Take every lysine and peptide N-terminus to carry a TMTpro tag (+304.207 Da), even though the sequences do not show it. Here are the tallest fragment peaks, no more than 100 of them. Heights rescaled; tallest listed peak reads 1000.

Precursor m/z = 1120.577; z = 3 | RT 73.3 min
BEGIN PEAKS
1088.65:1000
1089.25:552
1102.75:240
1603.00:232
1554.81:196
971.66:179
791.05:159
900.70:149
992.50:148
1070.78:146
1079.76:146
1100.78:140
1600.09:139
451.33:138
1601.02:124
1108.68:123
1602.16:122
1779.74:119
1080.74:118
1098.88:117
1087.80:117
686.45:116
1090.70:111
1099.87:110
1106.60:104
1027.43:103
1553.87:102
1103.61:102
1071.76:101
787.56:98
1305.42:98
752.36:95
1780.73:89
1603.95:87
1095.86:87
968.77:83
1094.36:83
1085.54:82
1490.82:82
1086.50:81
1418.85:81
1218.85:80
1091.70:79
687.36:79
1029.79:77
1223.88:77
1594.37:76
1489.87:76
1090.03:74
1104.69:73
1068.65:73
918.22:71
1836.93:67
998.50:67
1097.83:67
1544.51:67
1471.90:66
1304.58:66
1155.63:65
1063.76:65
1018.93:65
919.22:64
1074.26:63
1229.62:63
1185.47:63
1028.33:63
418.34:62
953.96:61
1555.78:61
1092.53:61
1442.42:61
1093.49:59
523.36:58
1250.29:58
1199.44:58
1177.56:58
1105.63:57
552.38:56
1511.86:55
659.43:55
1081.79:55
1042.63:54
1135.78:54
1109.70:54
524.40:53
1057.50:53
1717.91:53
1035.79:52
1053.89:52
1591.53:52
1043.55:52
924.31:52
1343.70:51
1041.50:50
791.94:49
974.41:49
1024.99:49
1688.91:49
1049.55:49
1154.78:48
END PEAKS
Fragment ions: b1 418.34, y6 752.36, b9 2+ 791.05, y8 924.31, b12 2+ 968.77, b6 992.50, b14 2+ 1089.25, y16 2+ 1106.60, b16 2+ 1218.85, y19 2+ 1250.29, b20 2+ 1418.85, y23 2+ 1471.90, b22 2+ 1511.86, y13 1553.87, y15 1779.74, y15 13C 1780.73
Likeliest peptide: LTLTQMVGKPEELEEEGDVEEGYR
Conf.: 99%
Competing matches: n/a
Mods: only the fixed ones
Calculated monoisotopic mass: 3358.7099 Da
Intensity explained: 19%
From protein: DNA repair endonuclease XPF (ERCC4, Q92889)
Residues: 492-515
Taxon: Homo sapiens
Residues whose order the peaks leave open: T2-Q5, V7-G8, P10-E11, L13-E14, G17-D18, V19-E20, E21-G22, Y23-R24

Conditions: organism=Homo sapiens. The sample was digested using trypsin. MS2 spectra: CID, acquired on Orbitrap Fusion Lumos. Fragment masses are of low resolution, good to about 0.5 m/z.